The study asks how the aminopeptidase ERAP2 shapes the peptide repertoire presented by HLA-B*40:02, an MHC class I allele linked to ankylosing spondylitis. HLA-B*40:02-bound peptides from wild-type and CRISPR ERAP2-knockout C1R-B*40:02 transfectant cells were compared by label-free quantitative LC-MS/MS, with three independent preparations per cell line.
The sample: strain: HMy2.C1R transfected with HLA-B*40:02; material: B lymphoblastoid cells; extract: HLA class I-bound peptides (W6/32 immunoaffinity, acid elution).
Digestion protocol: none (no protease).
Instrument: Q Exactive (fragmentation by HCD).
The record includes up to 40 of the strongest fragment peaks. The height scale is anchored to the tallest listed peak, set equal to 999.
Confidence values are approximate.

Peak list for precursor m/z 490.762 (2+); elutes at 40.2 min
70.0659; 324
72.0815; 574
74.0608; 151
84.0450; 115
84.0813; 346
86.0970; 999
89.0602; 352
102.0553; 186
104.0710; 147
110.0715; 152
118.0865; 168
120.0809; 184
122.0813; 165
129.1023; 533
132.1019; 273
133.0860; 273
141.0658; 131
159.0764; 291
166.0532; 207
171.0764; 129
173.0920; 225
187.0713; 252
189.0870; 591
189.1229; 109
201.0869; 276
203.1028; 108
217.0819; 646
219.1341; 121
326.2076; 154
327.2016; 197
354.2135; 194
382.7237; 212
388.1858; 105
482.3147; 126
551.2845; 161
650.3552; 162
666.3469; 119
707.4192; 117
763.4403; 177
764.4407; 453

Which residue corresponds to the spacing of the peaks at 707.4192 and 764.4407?
That is a gap of 57.0215, so it matches glycine (G) (residue mass 57.0215).

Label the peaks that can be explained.
m/z 132.10: y1 +L
m/z 326.21: y3 +PP
m/z 707.42: y6 +PQR
m/z 354.21: y6++
m/z 764.44: y7 +G
m/z 382.72: y7++
m/z 217.08: b2 +SE
m/z 189.09: a2
m/z 159.08: internal EG-CO
m/z 187.07: internal EG
m/z 70.07: P immonium
m/z 84.05: E-H2O immonium
m/z 86.10: L/I immonium
m/z 102.06: E immonium

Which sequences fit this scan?
SEGPQRPPL 99%

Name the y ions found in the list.
y1, y3, y6 and y7.

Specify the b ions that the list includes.
b2.

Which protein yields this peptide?
Alpha-protein kinase 2 (ALPK2, Q86TB3), residues 4 to 12.